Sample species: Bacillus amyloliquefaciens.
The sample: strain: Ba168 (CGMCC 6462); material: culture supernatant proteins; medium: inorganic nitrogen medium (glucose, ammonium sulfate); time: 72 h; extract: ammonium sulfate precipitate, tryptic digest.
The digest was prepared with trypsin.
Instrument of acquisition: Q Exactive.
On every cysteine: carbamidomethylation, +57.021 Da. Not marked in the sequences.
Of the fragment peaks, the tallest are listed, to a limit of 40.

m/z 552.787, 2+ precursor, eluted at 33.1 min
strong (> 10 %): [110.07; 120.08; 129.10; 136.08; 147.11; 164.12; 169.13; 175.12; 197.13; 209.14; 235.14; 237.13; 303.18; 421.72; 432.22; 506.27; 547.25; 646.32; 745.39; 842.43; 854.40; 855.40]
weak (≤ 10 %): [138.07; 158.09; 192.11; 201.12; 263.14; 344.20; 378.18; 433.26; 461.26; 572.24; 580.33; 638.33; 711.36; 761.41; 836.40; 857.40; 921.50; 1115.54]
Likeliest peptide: YVPVVDEQR
Confidence: 99%
Modified residues: none | Chemical formula: C49H77N13O16 | Calculated mass: 1103.5611 Da | Measured neutral mass: 1103.559 Da | Residues whose order the peaks leave open: Y1-V2
Fragment annotation: 175.12 y1; 303.18 y2; 432.22 y3; 547.25 y4; 646.32 y5; 745.39 y6; 842.43 y7; 421.72 y7^2; 263.14 b2; 158.09 y1-NH3; 235.14 a2; 169.13 int VP-CO; 197.13 int VP; 136.08 imm Y